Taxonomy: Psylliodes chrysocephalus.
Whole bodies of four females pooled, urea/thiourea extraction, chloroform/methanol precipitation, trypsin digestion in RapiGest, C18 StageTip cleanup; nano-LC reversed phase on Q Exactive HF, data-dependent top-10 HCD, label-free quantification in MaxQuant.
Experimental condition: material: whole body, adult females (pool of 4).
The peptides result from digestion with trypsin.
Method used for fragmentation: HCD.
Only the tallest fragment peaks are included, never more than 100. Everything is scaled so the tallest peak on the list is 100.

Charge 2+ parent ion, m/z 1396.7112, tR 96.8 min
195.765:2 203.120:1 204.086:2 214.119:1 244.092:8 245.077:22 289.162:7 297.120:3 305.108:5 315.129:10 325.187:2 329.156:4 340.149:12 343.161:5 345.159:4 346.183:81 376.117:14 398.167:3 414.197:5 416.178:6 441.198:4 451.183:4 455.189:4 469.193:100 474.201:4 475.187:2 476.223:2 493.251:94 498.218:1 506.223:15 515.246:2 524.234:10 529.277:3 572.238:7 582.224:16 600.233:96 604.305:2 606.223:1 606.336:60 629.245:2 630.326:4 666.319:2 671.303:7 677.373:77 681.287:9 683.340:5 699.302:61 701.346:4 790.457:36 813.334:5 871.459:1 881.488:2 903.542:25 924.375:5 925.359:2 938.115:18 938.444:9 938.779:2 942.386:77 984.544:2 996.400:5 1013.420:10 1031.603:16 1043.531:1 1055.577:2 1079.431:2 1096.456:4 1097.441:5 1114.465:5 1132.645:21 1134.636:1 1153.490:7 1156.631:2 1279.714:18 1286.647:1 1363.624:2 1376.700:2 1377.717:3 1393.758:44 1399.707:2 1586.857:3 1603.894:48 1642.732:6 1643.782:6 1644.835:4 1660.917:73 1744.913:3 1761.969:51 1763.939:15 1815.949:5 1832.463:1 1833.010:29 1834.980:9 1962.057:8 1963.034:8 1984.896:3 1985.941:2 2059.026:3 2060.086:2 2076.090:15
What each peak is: VN internal = 214.119, NE internal = 244.092, DE internal = 245.077, y2+ = 289.162, NEA-H2O internal = 297.120, NEA internal = 315.129, PIN internal = 325.187, y3-NH3+ = 329.156, b3-H2O+ = 340.149, VNE internal = 343.161, MVN internal = 345.159, y3+ = 346.183, DEM internal = 376.117, VNEA internal = 414.197, NEAT internal = 416.178, b4-H2O+ = 469.193, EMVN internal = 474.201, DEMV internal = 475.187, y4-NH3+ = 476.223, y4+ = 493.251, b5-H2O+ = 600.233, y5+ = 606.336, y6+ = 677.373, b6-H2O+ = 699.302, y7+ = 790.457, y16++ = 881.488, y8+ = 903.542, b8-H2O+ = 942.386, b9-H2O+ = 1013.420, y9+ = 1031.603, b10-H2O+ = 1114.465, y10+ = 1132.645, y11+ = 1279.714, y12+ = 1393.758, y14-NH3+ = 1586.857, y14+ = 1603.894, b15-H2O+ = 1642.732, y15+ = 1660.917, y16+ = 1761.969, y17+ = 1833.010, y18+ = 1962.057, y19+ = 2076.090
Best match: ELDEMVNEATGPINFTQLLALFGNR (0.90)
Modified residues: none
Elemental formula: C123H194N32O40S
Intensity explained: 82%
Cleavages seen: 17 of 24
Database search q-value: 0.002
Organism: Psylliodes chrysocephalus
Observed mass: 2791.408 Da
Stretches of unproven order: E1-V6, P12-I13, N24-R25